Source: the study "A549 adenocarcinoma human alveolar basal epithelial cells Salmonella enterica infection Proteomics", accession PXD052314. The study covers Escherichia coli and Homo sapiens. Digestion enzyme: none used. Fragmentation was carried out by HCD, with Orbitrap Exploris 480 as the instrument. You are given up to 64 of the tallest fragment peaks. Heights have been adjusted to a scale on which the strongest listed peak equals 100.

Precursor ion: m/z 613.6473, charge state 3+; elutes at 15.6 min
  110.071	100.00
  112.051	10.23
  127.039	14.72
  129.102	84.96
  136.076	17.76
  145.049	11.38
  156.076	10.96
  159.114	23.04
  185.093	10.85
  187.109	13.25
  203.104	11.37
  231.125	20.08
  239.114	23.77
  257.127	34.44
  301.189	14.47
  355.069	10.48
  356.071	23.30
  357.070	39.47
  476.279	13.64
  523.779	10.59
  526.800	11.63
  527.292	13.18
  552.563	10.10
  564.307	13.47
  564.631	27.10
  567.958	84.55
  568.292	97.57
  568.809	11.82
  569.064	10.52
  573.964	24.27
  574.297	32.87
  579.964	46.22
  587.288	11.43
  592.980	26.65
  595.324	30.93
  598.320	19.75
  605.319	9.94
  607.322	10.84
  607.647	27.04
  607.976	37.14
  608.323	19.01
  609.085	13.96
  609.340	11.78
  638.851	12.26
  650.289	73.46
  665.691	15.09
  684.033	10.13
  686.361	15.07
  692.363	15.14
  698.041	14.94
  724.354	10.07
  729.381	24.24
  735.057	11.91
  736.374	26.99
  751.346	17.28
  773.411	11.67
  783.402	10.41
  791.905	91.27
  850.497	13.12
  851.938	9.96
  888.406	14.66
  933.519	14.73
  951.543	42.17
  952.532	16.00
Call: SRYQDTHPERLAKHT [fairly high, 90%]
Monoisotopic mass: 1837.9183 Da
Error: +0.9 ppm
Backbone bonds with an ion: 4 of 14
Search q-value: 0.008
Protein: Mannose-1-phosphate guanylyltransferase regulatory subunit alpha (GMPPA, Q96IJ6)
Position in protein: 263-277
Taxon: Homo sapiens
Residues whose order the peaks leave open: S1-D5, P8-K13, H14-T15
Interpreted peaks: 110.071 H immonium, 791.905 b13^2, 650.289 b5, 951.543 y8, 607.976 precursor-17^3, 257.127 y2, 595.324 y10^2, 607.647 precursor-18^3, 239.114 y2-18, 136.076 Y immonium, 751.346 b6, 933.519 y8-18, 888.406 b7, 476.279 y8^2, 783.402 b13-17^2, 851.938 b14-17^2